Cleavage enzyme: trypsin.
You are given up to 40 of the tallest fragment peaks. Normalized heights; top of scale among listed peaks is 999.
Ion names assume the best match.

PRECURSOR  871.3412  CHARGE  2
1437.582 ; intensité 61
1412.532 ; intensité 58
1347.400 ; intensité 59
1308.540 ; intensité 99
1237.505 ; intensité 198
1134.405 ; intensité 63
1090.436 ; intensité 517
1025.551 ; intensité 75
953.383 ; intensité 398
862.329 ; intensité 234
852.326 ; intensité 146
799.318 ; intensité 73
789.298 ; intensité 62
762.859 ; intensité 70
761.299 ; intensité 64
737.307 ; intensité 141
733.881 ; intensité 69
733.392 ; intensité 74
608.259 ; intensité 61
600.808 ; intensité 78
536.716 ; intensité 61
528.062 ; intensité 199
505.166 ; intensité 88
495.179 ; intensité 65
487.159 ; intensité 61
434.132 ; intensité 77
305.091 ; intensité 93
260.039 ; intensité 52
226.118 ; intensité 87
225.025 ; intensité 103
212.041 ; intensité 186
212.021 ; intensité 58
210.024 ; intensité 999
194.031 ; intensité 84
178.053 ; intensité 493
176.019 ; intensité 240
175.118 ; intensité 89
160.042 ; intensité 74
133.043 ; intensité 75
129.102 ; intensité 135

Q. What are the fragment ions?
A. 175.12 is y(1) +R, 495.18 is y(3) +C(+57.02)C(+57.02), 608.26 is y(4) +L, 737.31 is y(5) +E, 852.33 is y(6) +D, 953.38 is y(7) +T, 1090.44 is y(8) +H, 1237.51 is y(9) +F, 1308.54 is y(10) +A, 1437.58 is y(11) +E, 799.32 is y(12)^2 +C(+57.02), 305.09 is b(3) +SGC(+57.02), 434.13 is b(4) +E, 505.17 is b(5) +A, 789.30 is b(7) +FH, 1134.41 is b(10) +TDE, 536.72 is y(8)-H2O^2, 487.16 is b(5)-H2O, 761.30 is a(7), 862.33 is p-H2O^2, 133.04 is imm C(cam)

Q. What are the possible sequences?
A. {"SGC(+57.02)EAFHTDELC(+57.02)C(+57.02)R": "99%"}

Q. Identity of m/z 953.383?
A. The signal at m/z 953.383 is annotated y(7): the last 7 residues (TDELCCR), charge 1+.

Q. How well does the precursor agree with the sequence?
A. The theoretical value, m/z 871.3400, yields a relative error of +1.4 ppm.

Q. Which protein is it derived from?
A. Pathogenesis-related thaumatin superfamily protein (At2g28790, A0A1P8B068), residues 210 to 223; the same sequence is also encoded elsewhere (other genes: 2).

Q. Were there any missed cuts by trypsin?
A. No, none.